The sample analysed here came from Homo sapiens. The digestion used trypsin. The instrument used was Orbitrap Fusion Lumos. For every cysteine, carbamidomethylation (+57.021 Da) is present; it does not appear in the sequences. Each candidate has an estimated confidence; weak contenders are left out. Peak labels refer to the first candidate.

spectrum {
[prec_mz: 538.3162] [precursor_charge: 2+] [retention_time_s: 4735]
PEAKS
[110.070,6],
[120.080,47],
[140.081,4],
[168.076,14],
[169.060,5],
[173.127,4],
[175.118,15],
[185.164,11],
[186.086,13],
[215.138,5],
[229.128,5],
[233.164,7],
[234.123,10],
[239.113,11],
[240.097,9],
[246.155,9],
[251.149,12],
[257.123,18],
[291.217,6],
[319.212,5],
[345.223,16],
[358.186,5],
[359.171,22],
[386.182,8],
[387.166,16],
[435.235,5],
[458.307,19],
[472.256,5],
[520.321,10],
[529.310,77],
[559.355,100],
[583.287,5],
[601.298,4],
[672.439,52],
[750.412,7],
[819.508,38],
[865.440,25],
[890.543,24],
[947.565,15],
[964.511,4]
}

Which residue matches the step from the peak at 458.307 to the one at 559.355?
Delta = 101.048; match: threonine (T) (residue mass 101.048).

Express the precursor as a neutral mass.
1074.618 Da. Working: subtract the proton mass 1.00728 from the m/z, then multiply by 2.

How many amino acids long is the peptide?
Its length is 10 residues.

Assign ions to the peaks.
y1 175.118, y2 246.155, y3 345.223, y4 458.307, y5 559.355, y6 672.439, y7 819.508, y8 890.543, y9 947.565, b2 186.086, b3 257.123, b2-H2O 168.076, b2-NH3 169.060, b3-H2O 239.113, b3-NH3 240.097, b4-H2O 386.182, b4-NH3 387.166, b6-NH3 601.298, a3 229.128, precursor-H2O^2 529.310, int(IT) 215.138, Imm-F 120.080

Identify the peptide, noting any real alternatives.
  QGAFITLVAR (firm)

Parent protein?
3-ketodihydrosphingosine reductase (KDSR, Q06136), residues 55 to 64.

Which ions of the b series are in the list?
b2 and b3.

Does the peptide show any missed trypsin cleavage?
Zero missed sites.